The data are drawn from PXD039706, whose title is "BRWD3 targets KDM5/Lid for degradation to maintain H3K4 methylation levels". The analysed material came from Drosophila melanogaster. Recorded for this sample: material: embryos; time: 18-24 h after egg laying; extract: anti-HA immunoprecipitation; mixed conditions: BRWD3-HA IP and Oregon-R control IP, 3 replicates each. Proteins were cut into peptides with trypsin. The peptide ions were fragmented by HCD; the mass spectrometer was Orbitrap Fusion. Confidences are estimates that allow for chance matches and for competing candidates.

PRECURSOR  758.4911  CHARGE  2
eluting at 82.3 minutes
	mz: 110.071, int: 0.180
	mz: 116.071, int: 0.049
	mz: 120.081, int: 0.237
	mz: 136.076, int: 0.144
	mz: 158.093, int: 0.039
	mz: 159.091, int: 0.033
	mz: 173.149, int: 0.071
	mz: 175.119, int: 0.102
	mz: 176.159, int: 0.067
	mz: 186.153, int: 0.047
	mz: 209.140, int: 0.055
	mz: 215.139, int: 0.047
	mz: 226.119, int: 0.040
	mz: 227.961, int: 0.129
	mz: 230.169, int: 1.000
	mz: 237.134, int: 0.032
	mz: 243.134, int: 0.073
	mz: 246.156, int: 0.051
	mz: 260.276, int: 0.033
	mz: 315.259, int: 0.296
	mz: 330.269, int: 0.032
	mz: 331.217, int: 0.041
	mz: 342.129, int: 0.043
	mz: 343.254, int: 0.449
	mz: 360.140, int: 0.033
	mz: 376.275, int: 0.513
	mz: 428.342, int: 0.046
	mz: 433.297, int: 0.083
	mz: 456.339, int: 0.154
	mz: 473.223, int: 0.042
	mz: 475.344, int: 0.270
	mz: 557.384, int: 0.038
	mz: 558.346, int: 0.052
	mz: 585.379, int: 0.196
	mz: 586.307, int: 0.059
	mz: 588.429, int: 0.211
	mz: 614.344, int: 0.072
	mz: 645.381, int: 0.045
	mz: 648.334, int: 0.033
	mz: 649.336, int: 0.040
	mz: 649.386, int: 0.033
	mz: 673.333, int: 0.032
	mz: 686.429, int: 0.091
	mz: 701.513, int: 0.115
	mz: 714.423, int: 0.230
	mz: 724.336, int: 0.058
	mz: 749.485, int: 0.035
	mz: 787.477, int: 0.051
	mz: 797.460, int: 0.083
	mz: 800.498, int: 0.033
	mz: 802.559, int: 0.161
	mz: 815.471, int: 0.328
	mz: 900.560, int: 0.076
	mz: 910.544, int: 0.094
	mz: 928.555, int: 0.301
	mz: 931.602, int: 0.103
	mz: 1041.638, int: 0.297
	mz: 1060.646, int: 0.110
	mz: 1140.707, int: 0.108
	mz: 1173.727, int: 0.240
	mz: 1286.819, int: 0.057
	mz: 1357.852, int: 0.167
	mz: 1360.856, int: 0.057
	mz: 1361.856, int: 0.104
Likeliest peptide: [TMT6plex]-IIEETLLVK[TMT6plex]
Match confidence: firm
Alternative assignments: none
Chemical formula: C65[13C]8H128N12[15N]2O19
Share of listed intensity explained: 72%
Backbone bonds with an ion: 8 of 8
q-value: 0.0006
Organism: Drosophila melanogaster
Neutral mass: 1514.968 Da
Fragment assignments: 376.275: y1, 475.344: y2, 588.429: y3, 701.513: y4, 802.559: y5, 931.602: y6, 1060.646: y7, 1173.727: y8, 343.254: b1, 456.339: b2, 585.379: b3, 714.423: b4, 815.471: b5, 928.555: b6, 1041.638: b7, 1140.707: b8, 797.460: b5-H2O, 910.544: b6-H2O, 315.259: a1, 428.342: a2, 557.384: a3, 686.429: a4, 787.477: a5, 900.560: a6, 749.485: p-H2O 2+, 215.139: internal TL, 243.134: internal IE, 342.129: internal EET-H2O, 360.140: internal EET, 473.223: internal IEET, 230.169: whole tag